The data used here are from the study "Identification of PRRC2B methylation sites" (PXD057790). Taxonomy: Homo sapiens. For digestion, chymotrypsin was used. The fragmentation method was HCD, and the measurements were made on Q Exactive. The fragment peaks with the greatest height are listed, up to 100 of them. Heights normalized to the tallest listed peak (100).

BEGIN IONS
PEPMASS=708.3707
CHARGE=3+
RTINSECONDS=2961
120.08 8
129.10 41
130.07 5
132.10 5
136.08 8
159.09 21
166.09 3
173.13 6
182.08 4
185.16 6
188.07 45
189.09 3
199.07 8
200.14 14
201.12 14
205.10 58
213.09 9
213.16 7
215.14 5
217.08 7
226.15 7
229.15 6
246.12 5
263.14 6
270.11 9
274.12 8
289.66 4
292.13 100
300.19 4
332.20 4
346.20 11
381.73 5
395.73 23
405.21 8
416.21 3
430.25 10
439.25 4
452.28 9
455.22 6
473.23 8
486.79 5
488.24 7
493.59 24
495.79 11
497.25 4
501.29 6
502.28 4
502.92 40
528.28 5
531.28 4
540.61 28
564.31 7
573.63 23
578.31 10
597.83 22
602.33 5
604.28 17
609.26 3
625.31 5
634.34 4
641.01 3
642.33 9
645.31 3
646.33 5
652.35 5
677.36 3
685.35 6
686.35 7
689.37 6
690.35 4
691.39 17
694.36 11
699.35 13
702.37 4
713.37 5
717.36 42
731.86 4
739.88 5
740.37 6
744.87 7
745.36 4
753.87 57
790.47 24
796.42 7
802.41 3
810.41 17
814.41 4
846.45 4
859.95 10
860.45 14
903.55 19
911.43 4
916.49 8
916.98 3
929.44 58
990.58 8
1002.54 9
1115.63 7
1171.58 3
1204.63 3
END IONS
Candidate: DTAKGMLPDPKNTHIVISW
Est. probability: 99%
Elemental formula: C95H151N25O28S
Source protein: ADP/ATP translocase 2 (SLC25A5, P05141)
Location: 196-214
Protein's organism: Homo sapiens
Measured neutral mass: 2122.090 Da
Labelled peaks: 159.09 = immonium W | 173.13 = IS-28 internal | 185.16 = IV-28 internal | 189.09 = a_2 | 199.07 = b_2-18 | 200.14 = AK internal | 201.12 = IS internal | 205.10 = y_1 | 213.09 = PD internal | 213.16 = IV internal | 217.08 = b_2 | 226.15 = PK internal | 270.11 = b_3-18 | 274.12 = y_2-18 | 292.13 = y_2 | 300.19 = VIS internal | 405.21 = y_3 | 416.21 = b_4 | 430.25 = KGML internal | 455.22 = b_5-18 | 473.23 = b_5 | 578.31 = PKNTH internal | 597.83 = y_10^2 | 604.28 = b_6 | 685.35 = b_13^2 | 691.39 = PKNTHI internal | 699.35 = b_7-18 | 702.37 = p-18^3 | 717.36 = b_7 | 744.87 = b_14-18^2 | 745.36 = b_14-17^2 | 753.87 = b_14^2 | 810.41 = b_15^2 | 814.41 = b_8 | 859.95 = b_16^2 | 860.45 = b_16^2+i | 911.43 = b_9-18 | 916.49 = b_17^2 | 929.44 = b_9